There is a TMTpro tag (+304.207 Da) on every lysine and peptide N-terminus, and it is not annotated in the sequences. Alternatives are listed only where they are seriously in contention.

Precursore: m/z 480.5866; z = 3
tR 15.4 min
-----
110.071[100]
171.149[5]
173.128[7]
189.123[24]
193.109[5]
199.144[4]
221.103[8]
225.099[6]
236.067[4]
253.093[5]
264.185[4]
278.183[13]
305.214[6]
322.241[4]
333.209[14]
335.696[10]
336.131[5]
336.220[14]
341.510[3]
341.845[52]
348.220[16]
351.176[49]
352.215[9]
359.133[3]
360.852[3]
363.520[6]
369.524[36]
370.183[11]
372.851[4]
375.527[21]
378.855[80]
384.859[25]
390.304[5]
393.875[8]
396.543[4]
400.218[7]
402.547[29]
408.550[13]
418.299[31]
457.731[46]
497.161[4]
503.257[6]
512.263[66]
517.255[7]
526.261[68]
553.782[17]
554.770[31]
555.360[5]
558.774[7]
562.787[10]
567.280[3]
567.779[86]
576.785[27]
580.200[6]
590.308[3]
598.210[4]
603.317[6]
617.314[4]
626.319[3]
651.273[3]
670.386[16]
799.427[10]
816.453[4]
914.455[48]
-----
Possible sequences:
1. LHDEDHTVVA [firm, 99%]
PTMs: only the fixed ones | Taxon: Mus musculus | Neutral mass: 1438.738 Da | Specificity: one end was not made by the enzyme
Fragment matches: 110.071 immonium H; 171.149 int VV-CO; 189.123 y2; 199.144 int VV; 225.099 int HD-CO; 253.093 int HD; 278.183 b2^2+; 305.214 whole tag; 335.696 b3^2+; 390.304 a1; 400.218 b4^2+; 418.299 b1; 457.731 b5^2+; 497.161 int HDED; 517.255 b6-H2O^2+; 526.261 b6^2+; 555.360 b2; 567.779 b7-H2O^2+; 576.785 b7^2+; 617.314 b8-H2O^2+; 626.319 b8^2+; 670.386 b3; 799.427 b4; 914.455 b5

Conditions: Taxonomy: Mus musculus. Experimental condition: extract: streptavidin-enriched biotinylated proteins; fraction: fraction 3. Enzyme: trypsin. Fragmentation by HCD.